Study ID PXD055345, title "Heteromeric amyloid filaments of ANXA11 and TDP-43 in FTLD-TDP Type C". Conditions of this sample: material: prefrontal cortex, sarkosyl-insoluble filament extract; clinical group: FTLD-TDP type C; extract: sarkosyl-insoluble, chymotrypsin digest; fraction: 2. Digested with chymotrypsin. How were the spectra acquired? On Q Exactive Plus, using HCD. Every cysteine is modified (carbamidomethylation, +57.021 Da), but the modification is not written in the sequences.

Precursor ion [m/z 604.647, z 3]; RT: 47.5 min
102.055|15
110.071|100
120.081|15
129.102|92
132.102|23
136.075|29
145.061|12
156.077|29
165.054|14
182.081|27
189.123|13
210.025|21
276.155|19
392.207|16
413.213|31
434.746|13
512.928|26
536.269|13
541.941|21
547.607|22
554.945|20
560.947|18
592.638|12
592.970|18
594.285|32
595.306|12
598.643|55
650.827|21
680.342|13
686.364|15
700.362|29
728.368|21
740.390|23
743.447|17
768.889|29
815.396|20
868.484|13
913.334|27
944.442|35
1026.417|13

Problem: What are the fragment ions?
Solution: 132.102 = y1 +L, 189.123 = y2 +G, 276.155 = y3 +S, 413.213 = y4 +H, 740.390 = y7 +DIV, 868.484 = y8 +K, 434.746 = y8^2, 728.368 = b7, 815.396 = b8 +S, 944.442 = b9 +E, 594.285 = b11^2 +KD, 650.827 = b12^2 +I, 700.362 = b13^2 +V, 768.889 = b14^2 +H, 598.643 = precursor-18^3, 145.061 = int SG, 102.055 = immonium E, 110.071 = immonium H

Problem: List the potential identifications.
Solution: QDRISGASEKDIVHSGL, probability 0.99